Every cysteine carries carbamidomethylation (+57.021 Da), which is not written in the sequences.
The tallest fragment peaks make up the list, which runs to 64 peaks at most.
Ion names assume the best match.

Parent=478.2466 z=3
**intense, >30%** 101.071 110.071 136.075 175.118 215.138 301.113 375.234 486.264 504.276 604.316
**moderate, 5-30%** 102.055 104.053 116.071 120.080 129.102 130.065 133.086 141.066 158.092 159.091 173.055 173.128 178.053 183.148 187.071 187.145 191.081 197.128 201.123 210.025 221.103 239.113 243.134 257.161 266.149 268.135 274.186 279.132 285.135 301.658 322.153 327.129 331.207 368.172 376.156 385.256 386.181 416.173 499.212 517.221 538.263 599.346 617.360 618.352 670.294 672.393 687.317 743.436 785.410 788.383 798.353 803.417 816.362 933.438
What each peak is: 102.055 = Imm-E, 104.053 = Imm-M, 110.071 = Imm-H, 120.080 = Imm-F, 158.092 = y1-NH3, 173.128 = int TV-CO, 175.118 = y1, 187.071 = int GE, 187.145 = int TL-CO, 197.128 = int TL-H2O, 201.123 = int TV, 215.138 = int TL, 221.103 = int HT-H2O, 239.113 = int HT, 243.134 = int EL, 257.161 = y2-NH3, 274.186 = y2, 285.135 = int FH, 368.172 = int FHT-H2O, 375.234 = y3, 386.181 = int FHT, 416.173 = b3, 486.264 = y4-H2O, 499.212 = b4-H2O, 504.276 = y4, 517.221 = b4, 599.346 = y5-H2O, 617.360 = y5, 785.410 = y7-H2O, 798.353 = b7-H2O, 803.417 = y7, 816.362 = b7
Rank 1: MFHTLGELETVR (99%)
Mods: none | From protein: Leucine-rich repeat-containing protein 46 (Lrrc46, Q9DAP0) | Position in protein: 43-54 | Neutral mass: 1431.718 Da

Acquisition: Sample origin: Mus musculus. Sample conditions: strain: C57BL/6J; material: testis; time: 8 weeks of age; extract: calmodulin immunoprecipitation eluate. enzyme=trypsin. What were the spectra measured on? Q Exactive HF. Fragment peaks have been charge-reduced to 1+ wherever their charge could be determined.